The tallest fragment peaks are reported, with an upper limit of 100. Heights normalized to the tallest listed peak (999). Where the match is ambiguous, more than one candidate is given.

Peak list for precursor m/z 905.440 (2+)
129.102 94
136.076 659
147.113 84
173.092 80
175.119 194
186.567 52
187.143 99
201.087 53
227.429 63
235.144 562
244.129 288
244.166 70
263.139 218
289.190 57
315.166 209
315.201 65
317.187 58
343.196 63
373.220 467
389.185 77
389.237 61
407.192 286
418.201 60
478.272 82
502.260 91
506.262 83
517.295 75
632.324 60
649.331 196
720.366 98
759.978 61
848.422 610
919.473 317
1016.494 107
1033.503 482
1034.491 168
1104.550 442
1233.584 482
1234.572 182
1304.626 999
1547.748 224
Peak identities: [(175.119, "y1"), (373.220, "y3"), (502.260, "y4"), (649.331, "y5"), (720.366, "y6"), (848.422, "y8"), (919.473, "y9"), (1033.503, "y10"), (1104.550, "y11"), (1233.584, "y12"), (1304.626, "y13"), (1547.748, "y16"), (263.139, "b2"), (407.192, "b4"), (506.262, "b5"), (1016.494, "y10-NH3"), (389.185, "b4-H2O"), (235.144, "a2"), (173.092, "internal AE-CO"), (201.087, "internal AE"), (244.129, "internal VSG"), (315.166, "internal SGVA"), (343.196, "internal VSGV"), (136.076, "imm. Y")]
Likeliest peptide: YVSGVAEANAGAAFEPTR
Assignment confidence: 99%
Alternative assignments: none in contention
Formula: C79H120N22O27 | Theoretical neutral mass: 1808.8693 Da | Backbone bonds with an ion: 13 of 17 | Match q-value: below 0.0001 | From protein: AMP-binding protein (MXAN_0949, Q1DDR3) | Residues: 181-198 | Species: Myxococcus xanthus

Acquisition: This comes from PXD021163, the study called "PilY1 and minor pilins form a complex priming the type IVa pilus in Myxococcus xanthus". Sampled organism(s): Myxococcus xanthus DK 1622. The sample: strain: DK1622 derivative. enzyme=trypsin. The measurements were made on Q Exactive.